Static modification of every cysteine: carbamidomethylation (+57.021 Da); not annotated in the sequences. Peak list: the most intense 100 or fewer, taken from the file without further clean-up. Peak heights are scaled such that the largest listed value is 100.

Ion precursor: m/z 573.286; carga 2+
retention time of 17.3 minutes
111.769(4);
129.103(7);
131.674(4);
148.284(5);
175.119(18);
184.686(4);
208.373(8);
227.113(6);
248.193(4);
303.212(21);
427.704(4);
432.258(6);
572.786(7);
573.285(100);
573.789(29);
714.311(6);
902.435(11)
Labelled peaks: 175.119 [y1] | 303.212 [y2] | 432.258 [y3] | 902.435 [y8] | 714.311 [b7] | 227.113 [b2-NH3] | 573.285 [parent²⁺] | 573.789 [parent²⁺ M+1]
Peptide call: SRPNSGDEKR (0.90)
Modified residues: none; Theoretical neutral mass: 1144.5585 Da; Matched intensity: 81%; Backbone bonds with an ion: 4 of 9; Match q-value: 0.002; Taxon: Homo sapiens; Residues the ladder does not order: S1-R2, P3-D7

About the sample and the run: The sample analysed here came from Homo sapiens. Recorded for this sample: run type: fraction series; material: kidney cortex biopsy, pooled; fraction: gel slice 12. Proteins were proteolysed with trypsin. Run on Q Exactive HF.